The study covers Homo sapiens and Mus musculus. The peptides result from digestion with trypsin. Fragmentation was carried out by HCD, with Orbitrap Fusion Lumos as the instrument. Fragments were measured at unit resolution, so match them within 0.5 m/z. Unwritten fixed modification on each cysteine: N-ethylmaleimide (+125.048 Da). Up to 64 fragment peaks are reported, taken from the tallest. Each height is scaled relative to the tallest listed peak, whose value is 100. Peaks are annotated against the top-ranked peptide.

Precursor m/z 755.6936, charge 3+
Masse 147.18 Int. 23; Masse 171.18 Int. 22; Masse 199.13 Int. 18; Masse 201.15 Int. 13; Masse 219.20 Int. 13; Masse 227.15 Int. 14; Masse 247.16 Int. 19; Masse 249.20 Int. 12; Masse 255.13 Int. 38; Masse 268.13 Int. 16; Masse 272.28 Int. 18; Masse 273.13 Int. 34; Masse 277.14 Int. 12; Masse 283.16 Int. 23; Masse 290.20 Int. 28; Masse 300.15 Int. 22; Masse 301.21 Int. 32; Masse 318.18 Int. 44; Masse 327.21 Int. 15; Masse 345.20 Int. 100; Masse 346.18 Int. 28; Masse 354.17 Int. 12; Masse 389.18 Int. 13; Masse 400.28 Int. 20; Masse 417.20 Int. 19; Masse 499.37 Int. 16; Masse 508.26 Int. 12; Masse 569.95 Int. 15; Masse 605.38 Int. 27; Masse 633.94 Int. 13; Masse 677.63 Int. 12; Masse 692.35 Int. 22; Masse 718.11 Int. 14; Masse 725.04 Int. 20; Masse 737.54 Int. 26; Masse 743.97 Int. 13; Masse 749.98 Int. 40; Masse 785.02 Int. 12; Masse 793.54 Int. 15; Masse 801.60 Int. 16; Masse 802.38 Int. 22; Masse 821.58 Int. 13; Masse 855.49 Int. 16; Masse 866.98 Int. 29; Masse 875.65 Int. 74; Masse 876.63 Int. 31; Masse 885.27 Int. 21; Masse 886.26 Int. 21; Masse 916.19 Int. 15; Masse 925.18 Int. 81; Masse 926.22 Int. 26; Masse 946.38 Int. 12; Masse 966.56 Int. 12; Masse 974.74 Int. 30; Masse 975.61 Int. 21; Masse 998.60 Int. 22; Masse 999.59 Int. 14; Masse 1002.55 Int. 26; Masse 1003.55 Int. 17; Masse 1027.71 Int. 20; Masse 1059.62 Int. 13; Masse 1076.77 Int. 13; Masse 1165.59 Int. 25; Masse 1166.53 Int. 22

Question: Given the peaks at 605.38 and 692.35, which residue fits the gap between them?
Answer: That is a gap of 86.97, so it matches serine (S) (residue mass 87.03).

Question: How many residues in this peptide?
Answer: Number of residues: 18.

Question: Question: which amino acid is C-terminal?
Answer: Lysine [K].

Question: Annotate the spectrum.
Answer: 147.18 is y(1), 171.18 is b(1), 255.13 is y(4)^2+, 290.20 is a(2), 300.15 is b(2)-H2O, 301.21 is b(2)-NH3, 318.18 is b(2), 327.21 is y(3)-H2O, 345.20 is y(3), 389.18 is a(3), 400.28 is b(3)-NH3, 417.20 is b(3), 508.26 is y(4), 605.38 is y(5), 692.35 is y(6), 737.54 is y(12)^2+, 749.98 is precursor-H2O^3+, 855.49 is y(7), 875.65 is y(14)^2+, 925.18 is y(15)^2+, 974.74 is y(16)^2+, 1002.55 is y(8), 1003.55 is y(8) M+1, 1165.59 is y(9), 1166.53 is y(9) M+1

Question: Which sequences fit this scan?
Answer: (ac)-QFVVFEGNHYFYSPYPTK
Est. probability: 0.85
Runners-up: none

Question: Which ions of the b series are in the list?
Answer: b1, b2 and b3.